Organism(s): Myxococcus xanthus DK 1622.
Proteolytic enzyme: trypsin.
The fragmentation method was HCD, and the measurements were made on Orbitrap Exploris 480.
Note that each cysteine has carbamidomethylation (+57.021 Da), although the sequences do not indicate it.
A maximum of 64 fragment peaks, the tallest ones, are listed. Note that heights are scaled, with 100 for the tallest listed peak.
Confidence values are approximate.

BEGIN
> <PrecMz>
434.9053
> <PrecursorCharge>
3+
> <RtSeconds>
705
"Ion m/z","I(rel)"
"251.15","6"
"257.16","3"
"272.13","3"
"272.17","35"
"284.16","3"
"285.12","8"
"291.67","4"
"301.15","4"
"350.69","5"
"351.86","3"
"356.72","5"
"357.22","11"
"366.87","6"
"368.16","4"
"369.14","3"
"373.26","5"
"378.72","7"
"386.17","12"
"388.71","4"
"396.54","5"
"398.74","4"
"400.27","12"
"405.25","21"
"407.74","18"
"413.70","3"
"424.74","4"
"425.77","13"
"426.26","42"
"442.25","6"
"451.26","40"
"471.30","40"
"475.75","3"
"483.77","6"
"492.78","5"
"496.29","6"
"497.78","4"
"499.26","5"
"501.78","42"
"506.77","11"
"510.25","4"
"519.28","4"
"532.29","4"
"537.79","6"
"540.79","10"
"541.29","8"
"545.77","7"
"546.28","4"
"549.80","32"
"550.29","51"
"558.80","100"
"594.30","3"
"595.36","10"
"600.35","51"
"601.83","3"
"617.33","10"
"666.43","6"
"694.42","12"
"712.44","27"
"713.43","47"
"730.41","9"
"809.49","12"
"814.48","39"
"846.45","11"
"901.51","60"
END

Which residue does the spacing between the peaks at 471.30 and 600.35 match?
With a residue mass of 129.04, glutamate (E) matches the gap of 129.05.

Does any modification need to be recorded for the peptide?
No, there is none to report.

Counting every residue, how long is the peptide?
Residues: 12.

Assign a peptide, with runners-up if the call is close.
1) SVNTSTLEAKPR (confidence 99%)

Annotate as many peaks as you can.
272.17 y2 | 291.67 y5-H2O²⁺ | 301.15 b3 | 357.22 y6²⁺ | 398.74 y7-H2O²⁺ | 400.27 y3 | 407.74 y7²⁺ | 442.25 y8-H2O²⁺ | 451.26 y8²⁺ | 471.30 y4 | 492.78 y9-H2O²⁺ | 501.78 y9²⁺ | 549.80 y10-H2O²⁺ | 550.29 y10-NH3²⁺ | 558.80 y10²⁺ | 600.35 y5 | 713.43 y6 | 814.48 y7 | 901.51 y8